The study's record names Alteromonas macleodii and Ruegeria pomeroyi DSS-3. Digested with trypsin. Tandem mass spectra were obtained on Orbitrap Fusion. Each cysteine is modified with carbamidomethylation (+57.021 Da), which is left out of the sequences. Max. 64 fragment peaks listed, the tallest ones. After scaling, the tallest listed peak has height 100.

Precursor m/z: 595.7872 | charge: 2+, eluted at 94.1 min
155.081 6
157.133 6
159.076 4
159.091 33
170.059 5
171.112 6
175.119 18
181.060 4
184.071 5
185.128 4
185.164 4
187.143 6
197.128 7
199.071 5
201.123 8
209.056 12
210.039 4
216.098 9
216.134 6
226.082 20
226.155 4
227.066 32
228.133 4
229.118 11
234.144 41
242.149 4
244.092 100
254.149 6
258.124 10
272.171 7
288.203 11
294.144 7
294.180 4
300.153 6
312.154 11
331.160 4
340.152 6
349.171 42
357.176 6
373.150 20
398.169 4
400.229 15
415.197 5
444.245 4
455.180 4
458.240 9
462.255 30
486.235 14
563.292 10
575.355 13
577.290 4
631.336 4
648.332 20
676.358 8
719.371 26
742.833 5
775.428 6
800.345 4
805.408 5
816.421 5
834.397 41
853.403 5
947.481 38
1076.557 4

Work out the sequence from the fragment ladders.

At charge 2+, a precursor m/z of 595.7872 gives a neutral mass of 1189.560 Da.

Starting from water plus a proton (19.018), the y series reads from the C-terminus:
y2 234.144: +215.126 = possibly K + S
y3 349.171: +115.027 = D
y4 462.255: +113.084 = L/I
y5 648.332: +186.077 = W
y6 719.371: +71.039 = A
y7 834.397: +115.026 = D
y8 947.481: +113.084 = L/I
MH+ exceeds the last y ion by 243.09, corresponding to possibly D + Q, or E + N, or G + W

b series | from N-terminus | start H+ (1.007):
b2 244.092: +243.085 = possibly D + Q, or E + N, or G + W
b3 357.176: +113.084 = L/I

From these steps alone: <243.085>LDAWLD<215.126>. L = Leu or Ile.

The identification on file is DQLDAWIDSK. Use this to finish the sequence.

DQ weighs 243.086, for the gap of 243.085.
SK weighs 215.127, for the gap of 215.126.
The peptide's calculated mass is 1189.562 Da.

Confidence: 99%
Annotated peaks:
* 159.09 = imm(W)
* 201.12 = internal-LD-CO
* 216.10 = a2
* 216.13 = y2-H2O
* 226.08 = b2-H2O
* 227.07 = b2-NH3
* 229.12 = internal-LD
* 234.14 = y2
* 242.15 = internal-QL
* 244.09 = b2
* 258.12 = internal-AW
* 300.15 = internal-LDA
* 331.16 = y3-H2O
* 340.15 = b3-NH3
* 349.17 = y3
* 357.18 = b3
* 373.15 = internal-DAW
* 415.20 = internal-WID
* 444.25 = y4-H2O
* 455.18 = b4-NH3
* 462.26 = y4
* 486.24 = internal-LDAW
* 648.33 = y5
* 719.37 = y6
* 834.40 = y7
* 947.48 = y8